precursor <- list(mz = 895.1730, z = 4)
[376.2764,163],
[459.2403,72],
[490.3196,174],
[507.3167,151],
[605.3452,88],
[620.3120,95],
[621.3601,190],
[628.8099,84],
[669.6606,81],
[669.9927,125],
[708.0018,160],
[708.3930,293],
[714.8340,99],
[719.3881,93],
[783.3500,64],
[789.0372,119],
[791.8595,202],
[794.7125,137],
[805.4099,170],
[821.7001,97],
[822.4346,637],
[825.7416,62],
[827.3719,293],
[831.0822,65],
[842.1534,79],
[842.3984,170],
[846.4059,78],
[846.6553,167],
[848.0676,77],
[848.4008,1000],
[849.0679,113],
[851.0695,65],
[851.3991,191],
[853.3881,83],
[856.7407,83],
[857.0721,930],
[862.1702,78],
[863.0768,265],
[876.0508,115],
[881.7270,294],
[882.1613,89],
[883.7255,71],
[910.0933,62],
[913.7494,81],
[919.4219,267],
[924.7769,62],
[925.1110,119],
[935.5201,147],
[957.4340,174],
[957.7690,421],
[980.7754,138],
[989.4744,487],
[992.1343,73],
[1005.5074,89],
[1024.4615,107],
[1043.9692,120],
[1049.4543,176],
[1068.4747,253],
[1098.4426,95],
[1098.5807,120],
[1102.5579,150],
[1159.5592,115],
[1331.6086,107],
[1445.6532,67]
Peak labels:
822.4346 → y5
989.4744 → b7
957.7690 → b20^3+ isotope
881.7270 → b18^3+
827.3719 → b17^3+
708.3930 → y4
919.4219 → b19^3+
621.3601 → y3
957.4340 → b20^3+
805.4099 → y5-NH3
376.2764 → y1
708.0018 → b14^3+
507.3167 → y2
1102.5579 → b8
935.5201 → y6
669.9927 → b13^3+ isotope
1098.5807 → y7
789.0372 → b16^3+
1024.4615 → b22^3+
620.3120 → b9^2+
669.6606 → b13^3+
459.2403 → b2
Proposed sequence: [TMT6plex]-NDITSNDIHS[Phospho]QK[TMT6plex]DDNEDYINSNMK[TMT6plex] (98%)
Modified residues: a TMT 6/10/11-plex tag on the N-terminus, phosphorylation on S10, a TMT 6/10/11-plex tag on K12 and a TMT 6/10/11-plex tag on K24
Formula: C137[13C]12H237N37[15N]3O57PS
Share of listed intensity explained: 43%
Bonds covered: 14 of 23
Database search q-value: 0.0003
Species: Plasmodium falciparum

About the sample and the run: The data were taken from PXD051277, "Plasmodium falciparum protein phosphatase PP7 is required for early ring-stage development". The biological material was derived from Plasmodium falciparum 3D7. Sample details: strain: 3D7 DiCre PP7-HA:loxP; material: schizonts (saponin-lysed parasite pellet); medium: RPMI 1640 with Albumax II in human erythrocytes; extract: SMOAC phosphopeptide enrichment, basic reversed-phase fractionation; tmt channels: vehicle (DMSO) vs rapamycin-induced PP7 disruption, 5 each; fraction: fraction 4. Cleaved with trypsin. For these measurements the instrument was Orbitrap Eclipse and fragmentation was done by CID.